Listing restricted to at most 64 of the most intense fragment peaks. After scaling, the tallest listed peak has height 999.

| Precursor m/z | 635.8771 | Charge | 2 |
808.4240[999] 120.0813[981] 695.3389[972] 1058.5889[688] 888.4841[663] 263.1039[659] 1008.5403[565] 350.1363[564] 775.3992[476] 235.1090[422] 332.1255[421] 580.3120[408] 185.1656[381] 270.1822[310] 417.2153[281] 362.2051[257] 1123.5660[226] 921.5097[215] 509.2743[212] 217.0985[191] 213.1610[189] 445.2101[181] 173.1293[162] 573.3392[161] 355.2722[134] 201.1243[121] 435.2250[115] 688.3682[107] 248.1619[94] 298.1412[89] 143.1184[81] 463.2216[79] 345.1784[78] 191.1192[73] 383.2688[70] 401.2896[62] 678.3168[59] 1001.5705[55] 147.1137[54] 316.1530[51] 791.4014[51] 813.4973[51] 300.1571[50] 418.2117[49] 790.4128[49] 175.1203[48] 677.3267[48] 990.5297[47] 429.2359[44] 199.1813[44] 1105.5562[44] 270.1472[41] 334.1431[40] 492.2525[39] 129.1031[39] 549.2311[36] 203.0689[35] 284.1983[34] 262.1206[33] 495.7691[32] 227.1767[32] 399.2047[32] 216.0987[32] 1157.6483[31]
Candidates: {"LVGILSDGDILR": "firm"}
Mods: none | Chemical formula: C56H99N15O18 | Calculated monoisotopic mass: 1269.7293 Da | Precursor error: +8.2 ppm | Protein: Conserved hypothetical archaeal protein with 2 CBS domains (MMP0407, Q6M064) | Position in protein: 120-131 | Protein's organism: Methanococcus maripaludis | Measured neutral mass: 1269.740 Da | Order not fixed by the main ion series: G8-D9
Peak labels:
808.4240[999][unassigned] 120.0813[981][unassigned] 695.3389[972][unassigned] 1058.5889[688][y10] 888.4841[663][y8] 263.1039[659][unassigned] 1008.5403[565][unassigned] 350.1363[564][unassigned] 775.3992[476][y7] 235.1090[422][unassigned] 332.1255[421][unassigned] 580.3120[408][unassigned] 185.1656[381][a2] 270.1822[310][b3] 417.2153[281][unassigned] 362.2051[257][unassigned] 1123.5660[226][unassigned] 921.5097[215][unassigned] 509.2743[212][unassigned] 217.0985[191][unassigned] 213.1610[189][b2] 445.2101[181][unassigned] 173.1293[162][unassigned] 573.3392[161][y5] 355.2722[134][a4] 201.1243[121][unassigned] 435.2250[115][unassigned] 688.3682[107][y6] 248.1619[94][unassigned] 298.1412[89][LSD-H2O internal] 143.1184[81][unassigned] 463.2216[79][unassigned] 345.1784[78][unassigned] 191.1192[73][unassigned] 383.2688[70][b4] 401.2896[62][y3] 678.3168[59][unassigned] 1001.5705[55][y9] 147.1137[54][unassigned] 316.1530[51][LSD internal] 791.4014[51][unassigned] 813.4973[51][unassigned] 300.1571[50][unassigned] 418.2117[49][unassigned] 790.4128[49][unassigned] 175.1203[48][y1] 677.3267[48][unassigned] 990.5297[47][unassigned] 429.2359[44][ILSD internal] 199.1813[44][unassigned] 1105.5562[44][unassigned] 270.1472[41][unassigned] 334.1431[40][unassigned] 492.2525[39][unassigned] 129.1031[39][unassigned] 549.2311[36][unassigned] 203.0689[35][unassigned] 284.1983[34][GIL internal] 262.1206[33][unassigned] 495.7691[32][unassigned] 227.1767[32][unassigned] 399.2047[32][unassigned] 216.0987[32][unassigned] 1157.6483[31][y11]
Apparently also in the isolation window: FDSLIDAFNTK/2 at m/z 635.82, with 147.11 = y1, 248.16 = y2, 263.10 = b2, 350.14 = b3, 362.21 = y3, 463.22 = b4, 509.27 = y4, 580.31 = y5, 695.34 = y6, 808.42 = y7, 921.51 = y8, 1008.54 = y9, 1123.57 = y10

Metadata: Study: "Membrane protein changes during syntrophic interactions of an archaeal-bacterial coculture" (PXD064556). Organisms in this study: Nitratidesulfovibrio vulgaris str. Hildenborough and Methanococcus maripaludis S2. Recorded for this sample: material: whole cells; medium: CCMA medium, anaerobic, 37 °C; time: stationary phase. Cleavage enzyme: trypsin. Precursors were fragmented using HCD; instrument: Orbitrap Exploris 480.